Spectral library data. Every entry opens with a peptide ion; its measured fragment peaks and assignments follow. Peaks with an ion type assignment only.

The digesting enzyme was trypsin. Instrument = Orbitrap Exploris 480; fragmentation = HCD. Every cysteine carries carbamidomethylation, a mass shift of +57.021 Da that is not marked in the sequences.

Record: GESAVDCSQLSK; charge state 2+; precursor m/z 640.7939
129.102; 59 <y1-H2O> | 130.086; 8 <y1-NH3> | 143.118; 7 <internal-AV-CO>
147.113; 15 <y1> | 159.077; 47 <a2> | 171.113; 4 <internal-AV>
187.072; 43 <b2> | 234.145; 18 <y2> | 240.134; 4 <internal-SAV-H2O>
256.093; 34 <b3-H2O> | 258.145; 6 <internal-SAV> | 274.104; 22 <b3>
276.065; 7 <internal-DC> | 327.130; 26 <b4-H2O> | 345.141; 11 <b4>
347.229; 13 <y3> | 376.130; 4 <internal-CSQ> | 416.216; 4 <internal-SQLS>
458.263; 4 <y4-NH3> | 468.729; 4 <y8++> | 475.287; 6 <y4>
491.157; 7 <internal-DCSQ> | 562.320; 13 <y5> | 722.351; 30 <y6>
819.368; 5 <y7-H2O> | 820.351; 5 <y7-NH3> | 837.378; 100 <y7>
936.446; 58 <y8> | 1007.483; 19 <y9> | 1094.515; 24 <y10>
How sure: 99%